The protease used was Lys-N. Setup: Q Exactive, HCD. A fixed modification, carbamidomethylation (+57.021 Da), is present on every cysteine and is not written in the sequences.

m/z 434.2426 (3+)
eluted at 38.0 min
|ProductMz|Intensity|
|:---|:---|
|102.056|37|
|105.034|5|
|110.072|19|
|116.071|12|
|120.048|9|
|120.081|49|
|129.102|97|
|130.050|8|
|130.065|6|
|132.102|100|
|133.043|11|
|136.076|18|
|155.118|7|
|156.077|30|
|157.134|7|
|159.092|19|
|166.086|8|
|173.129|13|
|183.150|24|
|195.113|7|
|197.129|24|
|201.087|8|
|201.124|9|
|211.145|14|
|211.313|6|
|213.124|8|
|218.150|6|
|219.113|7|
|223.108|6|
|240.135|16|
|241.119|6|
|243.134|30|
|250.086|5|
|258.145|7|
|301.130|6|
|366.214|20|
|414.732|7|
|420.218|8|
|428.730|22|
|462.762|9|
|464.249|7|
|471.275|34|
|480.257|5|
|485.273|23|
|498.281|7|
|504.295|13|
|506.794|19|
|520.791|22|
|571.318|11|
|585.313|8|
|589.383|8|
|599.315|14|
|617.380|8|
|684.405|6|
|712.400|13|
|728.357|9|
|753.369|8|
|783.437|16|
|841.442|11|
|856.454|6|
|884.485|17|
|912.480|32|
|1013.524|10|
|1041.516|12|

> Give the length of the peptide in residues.
A total of 11 residues.

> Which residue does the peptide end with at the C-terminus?
The residue is leucine or isoleucine (L/I).

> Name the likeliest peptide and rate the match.
KEAIERELAEL - very high

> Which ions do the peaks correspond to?
y_1 (132.10), imm(E) (102.06), y_2-18 (243.13), b_8^2 (485.27), b_9^2 (520.79), b_7^2 (428.73), b_2-18 (240.14), y_6-18 (712.40), y_7-18 (841.44), b_10^2 (585.31), b_4-17^2 (213.12), b_7-17^2 (420.22), b_2 (258.15), b_7 (856.45), b_2-17 (241.12)

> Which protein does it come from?
Uncharacterized protein (BOX15_Mlig018399g1, A0A267GDZ2), residues 1021 to 1031; number of other genes with the same peptide: 4.